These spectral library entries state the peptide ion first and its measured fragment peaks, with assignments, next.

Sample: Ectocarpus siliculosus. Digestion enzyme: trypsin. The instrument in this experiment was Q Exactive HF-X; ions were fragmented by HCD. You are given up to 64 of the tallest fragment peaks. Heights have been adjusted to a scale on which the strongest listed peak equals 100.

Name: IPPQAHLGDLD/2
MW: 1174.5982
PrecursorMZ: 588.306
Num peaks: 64
84.045 13 imm. Q-NH3
84.082 21
86.097 100 imm. L/I
98.061 10
101.071 11 imm. Q
102.056 13
110.072 14 imm. H
115.087 9
120.081 27
123.117 11
126.055 11
129.103 40
136.076 31
143.118 53
147.113 11
171.113 51
175.119 49
183.150 50 a2
189.088 8
201.124 12
202.106 11
211.144 34 b2
226.120 12
229.118 19 y2-H2O
245.125 12
247.130 9 y2
262.150 12
284.186 7
286.140 9 int(LGD)
344.195 15
360.178 10
361.220 34
370.245 12
408.704 65
434.213 8 int(PQAH)
451.250 16
465.246 13 b9++
482.290 15
483.237 12 y9++
522.760 8 y10-H2O++
531.265 11 int(PPQAH)
531.765 72 y10++
547.302 15 int(PQAHL)
571.325 12
572.303 10
579.292 8
595.355 9
620.318 10
644.358 8 b6
669.322 8 y6
672.310 7
719.346 13
726.419 8
790.422 12
816.400 12
832.435 9
841.459 10
842.453 7
905.450 20
940.517 11
963.578 13
965.469 52 y9
1004.523 13
1052.583 11
Estimated confidence: almost certain, 98%

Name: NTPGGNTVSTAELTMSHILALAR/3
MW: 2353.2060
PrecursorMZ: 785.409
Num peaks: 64
171.076 23
173.129 15 int(TV-CO)
175.119 29 y1
185.129 14 int(LA)
188.103 41 a2
201.087 12 int(AE)
201.124 16 int(TV)
205.097 19
212.103 11 int(PGG)
216.098 28 b2
246.156 19 y2
276.135 14
301.115 49
302.278 14
326.146 20 int(PGGN)
369.179 13
372.188 12 int(GNTV)
374.251 15
392.158 11
409.182 15 b5-H2O
430.275 13 y4
501.229 11
508.249 16
543.364 33 y5
558.284 17
596.300 24
612.261 11
614.310 10
656.447 21 y6
708.040 26
713.713 100 y21+++
793.518 26 y7
807.439 49 y15++
842.440 81
856.968 19 y16++
863.429 10
880.537 32 y8
907.482 14 y17++
918.410 27
933.446 15
934.471 15
955.523 51 y18-H2O++
959.448 11
964.493 13
993.514 14
1011.573 26 y9
1012.564 19
1013.544 12
1021.543 23 y20++
1022.026 19
1047.518 20
1062.043 14
1068.594 17
1069.622 24
1070.065 52 y21++
1071.533 14
1112.635 34 y10
1169.653 42
1171.645 16
1225.701 17 y11
1354.752 22 y12
1425.778 19 y13
1613.892 23 y15
1614.855 22
Estimated confidence: almost certain, 99%

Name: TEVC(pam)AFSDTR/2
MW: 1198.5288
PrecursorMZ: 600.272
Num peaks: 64
84.045 5 imm. E-H2O
84.081 10
86.097 13
102.055 6 imm. E
102.092 7
104.017 4
110.072 9
120.081 14 imm. F
129.066 6
129.103 23
130.087 4
131.082 7
134.993 6
136.076 11
140.071 5
141.066 3
147.059 14
147.113 8
157.098 4
159.076 7
168.065 6
169.097 3
173.092 8
175.119 12 y1
185.092 11
199.071 5
201.088 4
201.124 3
203.103 47 a2
204.134 7
210.026 4
213.087 3 b2-H2O
215.265 7
216.098 20
231.098 100 b2
232.140 6
240.135 7
244.166 9
246.091 4 int(C(pam)A)
246.127 10 int(VC(pam)-CO)
252.036 5
274.122 9 int(VC(pam))
276.167 54 y2
285.118 5
302.281 3
303.129 5
319.161 5
330.167 13 b3
387.167 3
405.181 5
434.186 9
435.692 8 y7++
478.227 9 y4
547.273 5
625.294 24 y5
648.322 8
696.332 39 y6
722.414 5
748.434 5
749.364 15
870.377 56 y7
896.434 6
969.445 29 y8
983.473 10
Estimated confidence: highly likely, 90%

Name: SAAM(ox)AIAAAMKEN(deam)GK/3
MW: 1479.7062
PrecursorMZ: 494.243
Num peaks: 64
102.092 20
104.053 13 imm. M
110.072 10
120.081 33
123.117 18
129.102 100 y1-H2O
130.086 24 y1-NH3
131.082 51 a2
136.075 19
138.055 21
147.113 29 y1
157.086 13
157.134 13
159.076 47 b2
162.059 10
175.121 16
178.054 12
185.128 13
186.124 11 y2-H2O
202.107 21
204.134 18 y2
212.103 12 b3-H2O
215.566 12
218.150 10
219.079 22
230.113 14 b3
260.198 11
284.684 10
290.118 20 int(AAM(ox))
296.026 11
297.028 15
319.112 29
331.179 10 int(AMK)
334.727 20
335.045 14
336.043 27
406.749 11
420.222 13
429.240 39
456.293 19
460.233 17
460.726 13 y9++
466.178 12
506.235 19
517.276 13 y10++
529.306 10
552.793 13 y11++
565.292 18
573.327 15
574.329 20
604.331 11
605.335 13
648.893 13
676.359 13
677.383 19
729.417 11
760.415 12
790.393 11
791.393 23
792.401 24
802.436 12
849.412 11 y8
857.471 12
920.457 19 y9
Estimated confidence: highly likely, 90%